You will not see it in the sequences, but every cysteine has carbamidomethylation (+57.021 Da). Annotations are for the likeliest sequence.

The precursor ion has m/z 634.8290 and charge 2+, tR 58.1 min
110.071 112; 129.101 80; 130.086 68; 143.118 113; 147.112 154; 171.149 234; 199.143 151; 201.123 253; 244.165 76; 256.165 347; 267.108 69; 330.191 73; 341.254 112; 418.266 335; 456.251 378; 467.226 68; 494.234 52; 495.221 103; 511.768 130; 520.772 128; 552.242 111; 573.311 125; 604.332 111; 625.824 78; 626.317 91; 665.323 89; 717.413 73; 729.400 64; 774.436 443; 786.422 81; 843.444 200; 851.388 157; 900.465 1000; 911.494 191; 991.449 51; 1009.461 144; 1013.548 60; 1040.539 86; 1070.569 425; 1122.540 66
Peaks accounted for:
y1 147.112
y4 418.266
y6 604.332
y7 717.413
y8 774.436
y9 911.494
y9^2 456.251
y10 1040.539
y10^2 520.772
b4 495.221
b5 552.242
b6 665.323
b8 851.388
b10 1009.461
b11 1122.540
y1-H2O 129.101
y1-NH3 130.086
y10-H2O^2 511.768
b10-H2O 991.449
a2 201.123
a4 467.226
prec-H2O^2 625.824
prec-NH3^2 626.317
int(EH) 267.108
Imm-H 110.071
Best hit: DIEHGIADTGIK, 99%
Elemental formula: C54H89N15O20
Calculated mass: 1267.6408 Da
Explained intensity: 53%
Cleavages seen: 8 of 11
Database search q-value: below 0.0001
Protein match: Phosphotriesterase homology protein (php, P9WHN9)
Position in protein: 129-140
Taxon: Mycobacterium tuberculosis
Looks chimeric with: VVGIGGGGVNAVNR, 2+, precursor 634.86. Ions: b2 199.143, b3 256.165, y5 573.311, y7 729.400, y8 786.422, y9 843.444, y10 900.465, y11 1013.548, y12 1070.569

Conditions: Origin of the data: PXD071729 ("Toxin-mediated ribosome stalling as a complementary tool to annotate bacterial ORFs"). The sample derives from Mycobacterium tuberculosis H37Rv. The digesting enzyme was trypsin. Instrument: Orbitrap Eclipse.